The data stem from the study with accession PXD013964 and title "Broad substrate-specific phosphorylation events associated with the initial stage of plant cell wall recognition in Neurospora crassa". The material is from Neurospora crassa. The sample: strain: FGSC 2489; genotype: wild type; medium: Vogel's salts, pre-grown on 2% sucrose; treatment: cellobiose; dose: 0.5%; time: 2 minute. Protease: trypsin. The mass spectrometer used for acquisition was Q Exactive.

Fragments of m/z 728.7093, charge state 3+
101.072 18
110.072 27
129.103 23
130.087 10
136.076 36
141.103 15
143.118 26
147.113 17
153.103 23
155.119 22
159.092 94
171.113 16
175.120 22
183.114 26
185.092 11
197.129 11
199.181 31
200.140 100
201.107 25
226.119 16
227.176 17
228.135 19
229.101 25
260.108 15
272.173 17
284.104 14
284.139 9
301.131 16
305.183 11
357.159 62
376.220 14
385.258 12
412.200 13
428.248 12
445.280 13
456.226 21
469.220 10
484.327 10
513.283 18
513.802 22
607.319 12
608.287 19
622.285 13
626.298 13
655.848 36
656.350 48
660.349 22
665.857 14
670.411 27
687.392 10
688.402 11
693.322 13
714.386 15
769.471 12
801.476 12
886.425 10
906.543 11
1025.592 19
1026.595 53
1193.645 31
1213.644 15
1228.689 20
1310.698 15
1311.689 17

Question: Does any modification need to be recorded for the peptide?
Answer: Negative.

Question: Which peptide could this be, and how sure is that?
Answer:
#1 AVWNAAGSPHGTEHVWVLPR, probability 99%

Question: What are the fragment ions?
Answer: 175.120 = y1 | 272.173 = y2 | 385.258 = y3 | 484.327 = y4 | 670.411 = y5 | 769.471 = y6 | 906.543 = y7 | 1193.645 = y10 | 665.857 = y11^2 | 714.386 = y12^2 | 171.113 = b2 | 153.103 = b2-H2O | 143.118 = a2 | 110.072 = immonium H | 159.092 = immonium W

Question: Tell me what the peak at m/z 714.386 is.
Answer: The peak at m/z 714.386 is assigned to y12^2, which represents the last 12 residues (PHGTEHVWVLPR), charge 2+.

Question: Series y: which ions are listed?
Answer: y1, y2, y3, y4, y5, y6, y7, y10, y11 and y12.

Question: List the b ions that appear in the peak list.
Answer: b2.